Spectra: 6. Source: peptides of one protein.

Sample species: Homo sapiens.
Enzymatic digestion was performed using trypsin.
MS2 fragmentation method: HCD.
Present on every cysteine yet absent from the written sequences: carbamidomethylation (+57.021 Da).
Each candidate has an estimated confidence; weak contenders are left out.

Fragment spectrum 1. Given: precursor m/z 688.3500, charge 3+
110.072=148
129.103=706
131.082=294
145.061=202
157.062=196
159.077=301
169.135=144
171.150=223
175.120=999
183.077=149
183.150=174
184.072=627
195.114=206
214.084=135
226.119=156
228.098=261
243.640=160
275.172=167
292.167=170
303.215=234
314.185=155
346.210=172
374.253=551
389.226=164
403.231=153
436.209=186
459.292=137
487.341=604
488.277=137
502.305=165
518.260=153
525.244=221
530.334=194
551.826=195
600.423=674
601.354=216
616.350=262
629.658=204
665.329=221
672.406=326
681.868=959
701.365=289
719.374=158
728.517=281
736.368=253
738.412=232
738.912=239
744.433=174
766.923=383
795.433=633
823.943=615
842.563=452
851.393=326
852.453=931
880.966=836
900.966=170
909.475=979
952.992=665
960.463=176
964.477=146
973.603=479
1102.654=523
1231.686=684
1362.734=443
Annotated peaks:
175.120  y1+
909.475  y18++
681.868  y11++
852.453  y16++
880.966  y17++
1231.686  y10+
600.423  y5+
952.992  y19++
795.433  y14++
823.943  y15++
487.341  y4+
374.253  y3+
1102.654  y9+
973.603  y8+
842.563  y7+
1362.734  y11+
766.923  y13++
159.077  b2+
131.082  a2+
728.517  y6+
616.350  y10++
228.098  b3-H2O+
738.912  y12++ M+1
303.215  y2+
738.412  y12++
145.061  SG internal
551.826  y9++
900.966  y18-NH3++
Proposed sequence: ASSGGGGGGLMEEMNKLLAKR
Match probability: 99%

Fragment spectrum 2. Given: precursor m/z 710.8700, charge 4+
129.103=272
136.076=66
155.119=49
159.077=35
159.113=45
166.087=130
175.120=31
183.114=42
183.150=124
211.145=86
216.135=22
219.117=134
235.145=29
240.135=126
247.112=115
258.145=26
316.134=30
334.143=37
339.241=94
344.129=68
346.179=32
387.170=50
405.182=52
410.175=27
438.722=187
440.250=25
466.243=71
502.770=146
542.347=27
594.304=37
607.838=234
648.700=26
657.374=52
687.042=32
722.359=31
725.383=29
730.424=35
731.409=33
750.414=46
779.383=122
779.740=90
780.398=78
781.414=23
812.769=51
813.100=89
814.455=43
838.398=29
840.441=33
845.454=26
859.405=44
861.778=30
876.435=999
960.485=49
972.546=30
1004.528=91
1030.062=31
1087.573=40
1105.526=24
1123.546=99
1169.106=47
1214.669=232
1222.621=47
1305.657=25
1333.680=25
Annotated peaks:
876.435  y8+
607.838  y11++
1214.669  y11+
438.722  y8++
502.770  y9++
219.117  VM[Oxidation]-CO internal
240.135  b3-H2O+
183.150  PI-CO internal
779.383  y7+
247.112  VM[Oxidation] internal
339.241  PIK internal
1004.528  y9+
779.740  y20+++
813.100  y21+++ M+1
211.145  PI internal
466.243  y4+
136.076  imm. Y
405.182  b4+
657.374  y12++
812.769  y21+++
387.170  b4-H2O+
1169.106  y20++
750.414  y13++
859.405  y8-NH3+
814.455  y14++
1087.573  y19++
334.143  SVM[Oxidation] internal
594.304  y5+
159.077  b2+
346.179  VM[Oxidation]V internal
687.042  y18+++
175.120  y1+
722.359  y6+
1030.062  y18++
972.546  y17++
861.778  y22+++
316.134  SVM[Oxidation]-H2O internal
725.383  y19+++
542.347  KKWV internal
410.175  M[Oxidation]VY internal
258.145  b3+
648.700  y17+++
440.250  b5-CH4SO+
1333.680  b24++
216.135  SK internal
Proposed sequence: ASVM[Oxidation]VYDDTSKKWVPIKPGQQGFSR
Match probability: 99%

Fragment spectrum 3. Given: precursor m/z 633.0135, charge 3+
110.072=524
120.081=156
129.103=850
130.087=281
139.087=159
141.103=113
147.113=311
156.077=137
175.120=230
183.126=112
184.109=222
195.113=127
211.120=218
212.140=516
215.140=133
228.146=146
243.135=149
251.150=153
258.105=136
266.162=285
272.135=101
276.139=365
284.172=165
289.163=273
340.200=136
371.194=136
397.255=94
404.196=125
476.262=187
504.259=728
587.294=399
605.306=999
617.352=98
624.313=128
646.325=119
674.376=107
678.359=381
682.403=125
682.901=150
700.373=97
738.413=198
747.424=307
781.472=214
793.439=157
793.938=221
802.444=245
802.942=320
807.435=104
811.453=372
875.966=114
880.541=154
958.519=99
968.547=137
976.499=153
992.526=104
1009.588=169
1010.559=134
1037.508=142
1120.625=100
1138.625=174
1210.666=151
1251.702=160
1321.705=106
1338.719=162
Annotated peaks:
129.103  y1-H2O+
110.072  imm. H
212.140  b2-CH4SO+
811.453  y13++
276.139  b2+
802.942  y13-NH3++
147.113  y1+
747.424  y12++
266.162  y2-H2O+
130.087  y1-NH3+
802.444  y13-H2O++
781.472  y6+
738.413  y12-H2O++
1138.625  y9+
1009.588  y8+
284.172  y2+
1251.702  y10+
880.541  y7+
682.901  y11++
340.200  b3-CH4SO+
371.194  QEI internal
404.196  b3+
682.403  y5+
646.325  b5+
875.966  b14++
807.435  b13++
1120.625  y9-H2O+
617.352  y10-H2O++
397.255  y3+
Proposed sequence: M[Oxidation]KQEILEEVVRELHK
Match probability: 99%

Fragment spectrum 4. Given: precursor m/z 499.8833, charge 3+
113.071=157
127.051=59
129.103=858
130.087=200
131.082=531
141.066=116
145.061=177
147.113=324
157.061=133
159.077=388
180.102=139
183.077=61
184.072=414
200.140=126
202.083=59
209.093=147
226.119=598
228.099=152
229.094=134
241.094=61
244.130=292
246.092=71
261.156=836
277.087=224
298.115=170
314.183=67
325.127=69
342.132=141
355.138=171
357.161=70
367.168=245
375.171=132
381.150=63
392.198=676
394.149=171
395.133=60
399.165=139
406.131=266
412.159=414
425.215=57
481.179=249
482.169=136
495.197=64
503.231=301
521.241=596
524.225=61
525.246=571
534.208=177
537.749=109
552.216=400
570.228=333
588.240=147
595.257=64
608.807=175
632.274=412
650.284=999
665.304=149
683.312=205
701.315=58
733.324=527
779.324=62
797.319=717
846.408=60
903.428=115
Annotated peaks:
650.284  y5+
129.103  y1-H2O+
261.156  y2+
797.319  y6+
392.198  y3+
521.241  y4+
131.082  y2++
733.324  y6-CH4SO+
184.072  SGG-H2O internal
632.274  y5-H2O+
159.077  b2+
570.228  b9-H2O+
147.113  y1+
503.231  y4-H2O+
244.130  y2-NH3+
406.131  M[Oxidation]EE internal
277.087  M[Oxidation]E internal
683.312  b10-H2O+
130.087  y1-NH3+
145.061  SG internal
228.099  b3-H2O+
588.240  b9+
399.165  y6++
229.094  GGGG internal
375.171  y3-NH3+
141.066  b2-H2O+
903.428  y8-CH4SO+
246.092  MN internal
846.408  y7-CH4SO+
127.051  SG-H2O internal
202.083  SGG internal
Proposed sequence: ASSGGGGGGLM[Oxidation]EEMNK
Match probability: 99%

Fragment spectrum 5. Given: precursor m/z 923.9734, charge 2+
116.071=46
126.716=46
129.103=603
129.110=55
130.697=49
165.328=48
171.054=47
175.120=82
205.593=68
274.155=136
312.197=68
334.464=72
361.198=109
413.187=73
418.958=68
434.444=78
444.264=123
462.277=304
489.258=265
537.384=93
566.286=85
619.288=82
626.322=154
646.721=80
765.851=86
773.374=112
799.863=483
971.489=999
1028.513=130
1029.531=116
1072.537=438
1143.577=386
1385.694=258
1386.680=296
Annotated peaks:
971.489  y7+
1072.537  y8+
1143.577  y9+
462.277  b4+
489.258  y3+
1385.694  y11+
626.322  y4+
444.264  b4-H2O+
773.374  y5+
361.198  y2+
175.120  y1+
Proposed sequence: GLKYNQATPTFHQWR
Match probability: 99%

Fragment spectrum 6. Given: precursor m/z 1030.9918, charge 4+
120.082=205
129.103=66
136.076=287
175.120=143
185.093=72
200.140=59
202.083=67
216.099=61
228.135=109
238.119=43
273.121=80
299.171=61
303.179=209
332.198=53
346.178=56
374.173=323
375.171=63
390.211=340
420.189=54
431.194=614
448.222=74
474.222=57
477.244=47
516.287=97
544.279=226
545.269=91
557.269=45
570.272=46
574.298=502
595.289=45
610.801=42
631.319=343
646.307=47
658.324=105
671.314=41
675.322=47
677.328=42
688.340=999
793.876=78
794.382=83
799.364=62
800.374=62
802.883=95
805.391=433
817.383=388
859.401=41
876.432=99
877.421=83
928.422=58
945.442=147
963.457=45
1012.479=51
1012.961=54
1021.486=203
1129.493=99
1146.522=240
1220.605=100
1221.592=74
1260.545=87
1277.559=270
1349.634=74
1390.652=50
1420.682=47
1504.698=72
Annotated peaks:
688.340  y7+
431.194  b4+
574.298  y5+
805.391  b7+
817.383  y8+
631.319  y6+
390.211  y3+
374.173  b3+
136.076  imm. Y
1277.559  y12+
1146.522  y11+
544.279  b5+
303.179  y2+
120.082  imm. F
1021.486  b19++
945.442  y9+
175.120  y1+
228.135  LN internal
658.324  b6+
1220.605  b11+
1129.493  y11-NH3+
876.432  b8+
516.287  a5+
802.883  b15-H2O++
273.121  SNA internal
1349.634  b12+
448.222  YGLN internal
185.093  PS internal
1504.698  y14+
202.083  SN internal
216.099  SQ internal
299.171  ALN internal
200.140  LN-CO internal
928.422  y9-NH3+
474.222  SKEE internal
346.178  a3+
420.189  NFAS internal
1012.961  b19-NH3++
332.198  LFA internal
1012.479  b19-H2O++
1390.652  y13+
477.244  y4+
1420.682  b13+
675.322  b12++
963.457  b9+
557.269  y5-NH3+
610.801  b11++
671.314  y7-NH3+
859.401  b8-NH3+
Proposed sequence: [Gln->pyro-Glu]-QVYGLNFASKEEATTFSNAMLFALNIMNSQEGGPSSQR
Match probability: 99%

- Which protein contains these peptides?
  Ena/VASP-like protein (EVL, Q9UI08).

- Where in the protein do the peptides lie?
  ASVMVYDDTSKKWVPIKPGQQGFSR (11-35), GLKYNQATPTFHQWR (68-82), QVYGLNFASKEEATTFSNAMLFALNIMNSQEGGPSSQR (86-123), ASSGGGGGGLMEEMNK (258-273), ASSGGGGGGLMEEMNKLLAKR (258-278), MKQEILEEVVRELHK (383-397).

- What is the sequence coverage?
  114/416 residues (27%).